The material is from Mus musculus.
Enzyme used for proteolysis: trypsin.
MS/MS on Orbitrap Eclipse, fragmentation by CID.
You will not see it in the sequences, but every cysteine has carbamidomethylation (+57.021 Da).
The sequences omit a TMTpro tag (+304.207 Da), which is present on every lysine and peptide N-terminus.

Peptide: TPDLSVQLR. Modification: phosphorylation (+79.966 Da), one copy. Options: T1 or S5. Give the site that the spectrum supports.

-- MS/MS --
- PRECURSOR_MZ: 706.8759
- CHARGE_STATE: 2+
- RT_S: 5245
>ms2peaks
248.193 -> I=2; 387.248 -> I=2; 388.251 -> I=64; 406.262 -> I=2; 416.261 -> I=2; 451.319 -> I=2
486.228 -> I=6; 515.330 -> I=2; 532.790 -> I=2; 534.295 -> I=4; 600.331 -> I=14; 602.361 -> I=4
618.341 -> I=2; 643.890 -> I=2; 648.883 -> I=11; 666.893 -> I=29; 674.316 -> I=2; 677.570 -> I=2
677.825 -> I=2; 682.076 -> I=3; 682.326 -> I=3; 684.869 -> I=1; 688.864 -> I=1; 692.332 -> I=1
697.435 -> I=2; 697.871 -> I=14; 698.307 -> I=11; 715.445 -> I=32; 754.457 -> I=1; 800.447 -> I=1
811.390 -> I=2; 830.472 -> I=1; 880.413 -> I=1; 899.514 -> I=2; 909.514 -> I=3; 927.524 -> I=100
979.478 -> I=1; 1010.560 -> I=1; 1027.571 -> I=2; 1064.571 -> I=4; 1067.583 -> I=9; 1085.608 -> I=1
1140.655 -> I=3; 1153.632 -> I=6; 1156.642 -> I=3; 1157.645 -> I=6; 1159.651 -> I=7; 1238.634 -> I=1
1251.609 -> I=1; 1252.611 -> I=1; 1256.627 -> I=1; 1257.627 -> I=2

The position is T1, as in T[+79.9663]PDLSVQLR. Checked against b3 at 698.307, y6 at 715.445 and y8 at 927.524: T1 fits, no fit for S5.

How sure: confident
Labelled peaks:
- y3, 416.261
- b1, 486.228
- y4, 515.330
- b3-H3PO4, 600.331
- y5, 602.361
- y6-H2O, 697.435
- precursor-H2O(2+), 697.871
- b3, 698.307
- y6, 715.445
- b5-H3PO4, 800.447
- b4, 811.390
- y7, 830.472
- b5-H2O, 880.413
- b6-H3PO4, 899.514
- y8-H2O, 909.514
- y8, 927.524
- b6-H2O, 979.478
- b7-H3PO4, 1027.571
- b8-H3PO4, 1140.655
- b8, 1238.634